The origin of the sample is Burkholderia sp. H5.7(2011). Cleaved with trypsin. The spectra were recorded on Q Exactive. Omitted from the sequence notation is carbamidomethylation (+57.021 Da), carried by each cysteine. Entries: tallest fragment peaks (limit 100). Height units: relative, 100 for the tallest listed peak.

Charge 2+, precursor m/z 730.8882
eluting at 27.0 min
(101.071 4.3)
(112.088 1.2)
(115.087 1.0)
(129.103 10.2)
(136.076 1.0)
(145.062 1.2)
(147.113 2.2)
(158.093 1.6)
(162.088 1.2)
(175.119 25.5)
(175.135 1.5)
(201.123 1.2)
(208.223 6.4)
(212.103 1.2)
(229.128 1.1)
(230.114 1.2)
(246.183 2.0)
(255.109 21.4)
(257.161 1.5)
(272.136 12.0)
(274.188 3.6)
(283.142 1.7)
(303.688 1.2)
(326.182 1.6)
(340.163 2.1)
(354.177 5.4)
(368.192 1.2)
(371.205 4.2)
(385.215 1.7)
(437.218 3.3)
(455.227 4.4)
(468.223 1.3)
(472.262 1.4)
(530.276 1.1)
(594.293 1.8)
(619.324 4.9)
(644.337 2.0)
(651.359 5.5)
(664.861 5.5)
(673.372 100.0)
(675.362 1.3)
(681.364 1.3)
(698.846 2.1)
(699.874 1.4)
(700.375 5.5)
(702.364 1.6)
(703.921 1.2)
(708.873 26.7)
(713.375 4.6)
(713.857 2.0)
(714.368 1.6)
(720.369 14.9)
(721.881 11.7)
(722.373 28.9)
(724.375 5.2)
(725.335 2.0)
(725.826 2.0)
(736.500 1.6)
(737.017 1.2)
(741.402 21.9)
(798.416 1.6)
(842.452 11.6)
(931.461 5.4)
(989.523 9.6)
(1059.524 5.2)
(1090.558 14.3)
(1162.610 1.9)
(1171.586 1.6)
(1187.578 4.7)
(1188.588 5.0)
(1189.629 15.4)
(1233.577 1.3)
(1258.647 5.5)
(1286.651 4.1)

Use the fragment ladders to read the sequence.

With m/z 730.8882 and charge 2+, the precursor has a neutral mass of 1459.762 Da.

y ions, from the C-terminus, starting at water plus a proton (19.018):
y1 175.119: +156.101 = R
y2 274.188: +99.069 = V
y(n) 741.402: +467.214 = residues not identified by this step
y(n) 842.452: +101.050 = T
y(n) 989.523: +147.071 = F
y(n) 1090.558: +101.035 = T
y(n) 1189.629: +99.071 = V
From: last y ion; to: whole peptide (MH+); difference: 271.14 = a gap (could be D + R, in either order)

b series | from N-terminus | start H+ (1.007):
b2 272.136: +271.129 = a gap (could be D + R, in either order)
b3 371.205: +99.069 = V
b5 619.324: +248.119 = a gap (could be F + T, in either order)
b6 720.369: +101.045 = T
b8 931.461: +211.092 = a gap (could be N + P, in either order)
b9 1059.524: +128.063 = Q
b10 1187.578: +128.054 = Q
b11 1286.651: +99.073 = V
(MH+ - H2O) less the final b ion: 156.11 = R

From these steps alone: [271.129]VTFT[211.092]QQVR.

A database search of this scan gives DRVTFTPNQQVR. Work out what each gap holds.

- DR: calculated 271.128, observed 271.129
- PN: calculated 211.096, observed 211.092
Whole peptide: calculated 1459.753 Da, measured 1459.762.

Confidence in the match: almost certain
Matched peaks:
101.071	imm(Q)
112.088	imm(R-NH3)
158.093	y_1-NH3
175.119	y_1
201.123	VT internal
212.103	PN internal
255.109	b_2-NH3
257.161	y_2-NH3
272.136	b_2
274.188	y_2
340.163	PNQ internal
354.177	b_3-NH3
371.205	b_3
385.215	y_3-NH3
455.227	b_4-NH3
468.223	PNQQ internal
594.293	b_10++
619.324	b_5
664.861	y_11-NH3++
673.372	y_11++
702.364	b_6-H2O
720.369	b_6
721.881	parent-H2O++
722.373	parent-NH3++
724.375	y_6-NH3
741.402	y_6
842.452	y_7
931.461	b_8
989.523	y_8
1059.524	b_9
1090.558	y_9
1187.578	b_10
1188.588	b_10 isotope
1189.629	y_10
1286.651	b_11